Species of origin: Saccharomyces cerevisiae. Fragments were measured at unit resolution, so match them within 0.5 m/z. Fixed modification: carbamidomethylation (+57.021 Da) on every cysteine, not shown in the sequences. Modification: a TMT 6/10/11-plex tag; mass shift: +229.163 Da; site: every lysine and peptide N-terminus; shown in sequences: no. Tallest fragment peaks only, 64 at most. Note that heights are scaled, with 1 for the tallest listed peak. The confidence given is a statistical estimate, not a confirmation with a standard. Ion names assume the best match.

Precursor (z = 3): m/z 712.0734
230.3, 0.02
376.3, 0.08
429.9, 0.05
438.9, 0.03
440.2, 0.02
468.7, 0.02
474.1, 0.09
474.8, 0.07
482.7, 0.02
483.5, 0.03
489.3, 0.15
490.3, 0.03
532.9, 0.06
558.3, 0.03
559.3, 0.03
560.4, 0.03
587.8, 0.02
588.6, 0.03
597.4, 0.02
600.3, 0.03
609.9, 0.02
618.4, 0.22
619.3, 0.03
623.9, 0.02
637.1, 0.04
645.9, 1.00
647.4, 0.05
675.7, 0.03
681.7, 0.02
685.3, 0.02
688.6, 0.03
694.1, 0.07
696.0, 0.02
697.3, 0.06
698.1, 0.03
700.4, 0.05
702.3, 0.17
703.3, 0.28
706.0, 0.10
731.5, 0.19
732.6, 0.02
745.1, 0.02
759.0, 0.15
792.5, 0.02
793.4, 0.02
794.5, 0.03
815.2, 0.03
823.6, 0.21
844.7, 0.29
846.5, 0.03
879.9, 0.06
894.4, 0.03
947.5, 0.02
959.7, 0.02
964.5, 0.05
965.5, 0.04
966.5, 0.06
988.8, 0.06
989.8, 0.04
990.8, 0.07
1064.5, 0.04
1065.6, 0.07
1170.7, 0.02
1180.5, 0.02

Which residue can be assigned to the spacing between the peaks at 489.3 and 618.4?
Observed difference: 129.1. Matching residue: glutamate (E). Residue mass: 129.0.

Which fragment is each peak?
376.3 (y1 +K) | 489.3 (y2 +L) | 618.4 (y3 +E) | 731.5 (y4 +I) | 844.7 (y5 +I) | 959.7 (y6 +D) | 1170.7 (y8 +PN) | 703.3 (b4) | 964.5 (b6 +CT) | 645.9 (b9²⁺ +PND) | 702.3 (b10²⁺ +I) | 759.0 (b11²⁺ +I) | 823.6 (b12²⁺ +E) | 879.9 (b13²⁺ +L) | 600.3 (y3-H2O) | 947.5 (b6-NH3) | 706.0 (p-H2O³⁺) | 490.3 (y2+i) | 619.3 (y3+i) | 732.6 (y4+i)

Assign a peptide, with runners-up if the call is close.
RLGFCTPNDIIELK, confident, 99%

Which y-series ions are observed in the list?
y1, y2, y3, y4, y5, y6 and y8.